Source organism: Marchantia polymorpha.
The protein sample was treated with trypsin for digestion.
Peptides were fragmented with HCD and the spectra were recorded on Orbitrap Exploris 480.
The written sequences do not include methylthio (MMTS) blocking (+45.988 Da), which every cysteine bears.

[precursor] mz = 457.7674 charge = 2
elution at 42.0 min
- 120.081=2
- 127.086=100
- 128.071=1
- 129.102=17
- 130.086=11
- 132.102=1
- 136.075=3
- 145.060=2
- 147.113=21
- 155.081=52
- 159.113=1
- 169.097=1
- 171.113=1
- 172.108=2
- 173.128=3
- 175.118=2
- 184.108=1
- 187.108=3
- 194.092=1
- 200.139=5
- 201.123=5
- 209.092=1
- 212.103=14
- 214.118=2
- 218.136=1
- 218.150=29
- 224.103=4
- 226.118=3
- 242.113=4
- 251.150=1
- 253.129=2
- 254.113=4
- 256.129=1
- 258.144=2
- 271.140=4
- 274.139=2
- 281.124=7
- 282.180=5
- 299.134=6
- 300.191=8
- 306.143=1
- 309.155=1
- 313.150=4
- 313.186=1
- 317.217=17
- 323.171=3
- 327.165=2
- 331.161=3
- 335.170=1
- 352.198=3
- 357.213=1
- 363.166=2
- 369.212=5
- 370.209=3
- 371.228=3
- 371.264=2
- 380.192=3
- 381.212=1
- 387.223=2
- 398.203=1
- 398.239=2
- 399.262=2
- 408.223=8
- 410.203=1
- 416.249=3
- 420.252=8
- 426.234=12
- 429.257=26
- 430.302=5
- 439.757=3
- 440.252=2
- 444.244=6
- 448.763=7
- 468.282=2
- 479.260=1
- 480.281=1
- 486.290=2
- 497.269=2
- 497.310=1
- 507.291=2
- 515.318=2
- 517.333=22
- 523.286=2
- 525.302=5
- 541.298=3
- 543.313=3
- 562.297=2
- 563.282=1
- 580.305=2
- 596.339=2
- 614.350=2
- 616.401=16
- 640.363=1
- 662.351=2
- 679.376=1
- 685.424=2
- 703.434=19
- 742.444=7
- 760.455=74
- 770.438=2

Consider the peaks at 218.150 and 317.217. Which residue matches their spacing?
gap=99.067; residue=valine (V); residue mass=99.068

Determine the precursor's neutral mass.
It is 913.520 Da, since (m/z − 1.00728) × 2 gives that value.

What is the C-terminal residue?
Lysine (K)

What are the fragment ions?
| m/z | ion |
|---|---|
| 127.086 | a2 |
| 129.102 | y1-H2O |
| 130.086 | y1-NH3 |
| 145.060 | int. GS |
| 147.113 | y1 |
| 155.081 | b2 |
| 159.113 | int. SV-CO |
| 169.097 | int. SV-H2O |
| 171.113 | int. VA |
| 184.108 | a3 |
| 187.108 | int. SV |
| 194.092 | b3-H2O |
| 200.139 | y2-H2O |
| 201.123 | y2-NH3 |
| 212.103 | b3 |
| 218.150 | y2 |
| 224.103 | int. PGS-H2O |
| 242.113 | int. PGS |
| 256.129 | int. SVS-H2O |
| 271.140 | a4 |
| 274.139 | int. SVS |
| 281.124 | b4-H2O |
| 299.134 | b4 |
| 300.191 | y3-NH3 |
| 317.217 | y3 |
| 331.161 | int. GSVS |
| 370.209 | a5 |
| 371.228 | int. SLVA |
| 380.192 | b5-H2O |
| 387.223 | int. SVSL |
| 398.203 | b5 |
| 399.262 | int. VSLV |
| 420.252 | y9-H2O²⁺ |
| 429.257 | y9²⁺ |
| 430.302 | y4 |
| 448.763 | precursor-H2O²⁺ |
| 517.333 | y5 |
| 541.298 | int. PGSVSL |
| 580.305 | b7-H2O |
| 616.401 | y6 |
| 679.376 | b8-H2O |
| 685.424 | y7-H2O |
| 703.434 | y7 |
| 742.444 | y8-H2O |
| 760.455 | y8 |

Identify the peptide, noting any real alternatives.
  GPGSVSLVAK (confidence 0.99)